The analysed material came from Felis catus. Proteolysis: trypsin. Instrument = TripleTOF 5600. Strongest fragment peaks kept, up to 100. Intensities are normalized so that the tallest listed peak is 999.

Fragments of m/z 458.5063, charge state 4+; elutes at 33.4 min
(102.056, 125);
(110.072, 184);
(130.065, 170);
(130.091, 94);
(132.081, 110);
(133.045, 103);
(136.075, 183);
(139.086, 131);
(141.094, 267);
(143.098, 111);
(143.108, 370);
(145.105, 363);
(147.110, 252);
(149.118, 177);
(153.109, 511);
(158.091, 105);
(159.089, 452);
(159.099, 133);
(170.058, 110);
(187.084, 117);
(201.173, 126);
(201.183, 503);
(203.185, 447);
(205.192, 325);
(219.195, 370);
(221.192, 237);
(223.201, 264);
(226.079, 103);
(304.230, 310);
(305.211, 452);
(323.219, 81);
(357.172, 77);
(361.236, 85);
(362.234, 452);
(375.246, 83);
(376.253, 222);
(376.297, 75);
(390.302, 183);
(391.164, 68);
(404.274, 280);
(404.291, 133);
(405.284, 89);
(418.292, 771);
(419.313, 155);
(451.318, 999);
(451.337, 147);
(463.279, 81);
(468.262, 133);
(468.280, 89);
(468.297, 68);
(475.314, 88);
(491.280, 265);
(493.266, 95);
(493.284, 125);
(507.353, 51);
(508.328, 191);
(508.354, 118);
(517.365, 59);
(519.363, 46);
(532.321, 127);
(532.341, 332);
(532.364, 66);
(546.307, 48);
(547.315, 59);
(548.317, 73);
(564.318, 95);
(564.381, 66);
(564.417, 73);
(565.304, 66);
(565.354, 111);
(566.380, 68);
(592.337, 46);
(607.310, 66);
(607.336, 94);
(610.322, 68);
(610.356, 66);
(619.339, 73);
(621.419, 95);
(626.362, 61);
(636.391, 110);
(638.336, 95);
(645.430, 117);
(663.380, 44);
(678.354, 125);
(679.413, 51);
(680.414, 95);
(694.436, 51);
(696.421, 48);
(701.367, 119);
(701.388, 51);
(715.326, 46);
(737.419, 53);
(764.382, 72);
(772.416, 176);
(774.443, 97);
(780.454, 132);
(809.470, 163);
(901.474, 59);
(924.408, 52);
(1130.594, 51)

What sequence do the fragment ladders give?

At charge 4+, a precursor m/z of 458.5063 gives a neutral mass of 1829.996 Da.

With water plus a proton (19.018) as the starting point, the y ladder from the C-terminus reads:
y1 451.318: +432.300 = K(+304.21)
y2 565.354: +114.036 = N
y3 636.391: +71.037 = A
Going from the last y ion to the whole peptide (MH+): 1194.61 = a gap of unknown composition

b series, N-terminal end first, starting from the mass of a proton (1.007):
b1 418.292: +417.285 = L/I with the terminal +304.21
b2 532.341: +114.049 = N
b3 645.430: +113.089 = L/I

The complement of y 636.391 lies 550.19 from b 645.430: a gap of unknown composition

Combined: (itraq8)-LNL<gap 550.19>ANK(itraq8). These steps give only the mass of each gap. Any L could be I.

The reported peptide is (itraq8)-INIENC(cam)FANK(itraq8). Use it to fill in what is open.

Gap 550.19 -> ENC(cam)F (550.185)
Whole peptide: calculated 1829.992 Da, measured 1829.996.

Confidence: very strong, 98%
Interpreted peaks: 451.318 (y1), 565.354 (y2), 636.391 (y3), 418.292 (b1), 532.341 (b2), 645.430 (b3), 390.302 (a1), 102.056 (immonium E), 305.211 (whole tag)